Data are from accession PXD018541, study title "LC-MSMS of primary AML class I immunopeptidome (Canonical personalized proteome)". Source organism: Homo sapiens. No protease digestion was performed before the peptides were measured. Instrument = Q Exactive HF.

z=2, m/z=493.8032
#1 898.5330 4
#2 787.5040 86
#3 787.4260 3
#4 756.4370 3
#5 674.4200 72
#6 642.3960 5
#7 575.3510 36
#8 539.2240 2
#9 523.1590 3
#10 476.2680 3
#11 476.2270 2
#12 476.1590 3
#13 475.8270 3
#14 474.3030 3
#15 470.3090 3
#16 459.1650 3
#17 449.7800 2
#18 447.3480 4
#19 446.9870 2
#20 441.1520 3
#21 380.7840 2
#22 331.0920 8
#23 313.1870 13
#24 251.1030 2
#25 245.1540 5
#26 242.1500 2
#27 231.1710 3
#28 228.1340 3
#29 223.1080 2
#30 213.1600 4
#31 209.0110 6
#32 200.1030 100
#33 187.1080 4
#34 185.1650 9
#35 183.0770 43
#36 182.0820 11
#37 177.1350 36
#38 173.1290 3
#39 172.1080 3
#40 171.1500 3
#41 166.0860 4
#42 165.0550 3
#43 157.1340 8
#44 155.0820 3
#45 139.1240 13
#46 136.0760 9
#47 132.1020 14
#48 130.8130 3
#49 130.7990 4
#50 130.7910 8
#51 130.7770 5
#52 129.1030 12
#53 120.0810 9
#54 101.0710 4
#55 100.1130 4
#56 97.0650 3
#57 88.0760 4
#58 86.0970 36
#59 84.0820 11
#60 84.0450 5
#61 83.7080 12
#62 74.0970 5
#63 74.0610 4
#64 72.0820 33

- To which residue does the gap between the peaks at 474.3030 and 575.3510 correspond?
  With a residue mass of 101.0477, threonine (T) matches the gap of 101.0480.

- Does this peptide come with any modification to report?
  No modifications to list.

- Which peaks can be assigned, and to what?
    132.1020 y1
  231.1710 y2
  474.3030 y4
  575.3510 y5
  674.4200 y6
  787.5040 y7
  200.1030 b2
  313.1870 b3
  756.4370 b7
  213.1600 y2-H2O
  898.5330 y8-NH3
  183.0770 b2-NH3
  172.1080 a2
  187.1080 int. SV
  242.1500 int. QI
  470.3090 int. IVTR
  72.0820 Imm-V
  74.0610 Imm-T
  84.0450 Imm-Q-NH3
  86.0970 Imm-L/I
  101.0710 Imm-Q

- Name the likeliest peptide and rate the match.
  1. AQIVTRSVL | 99%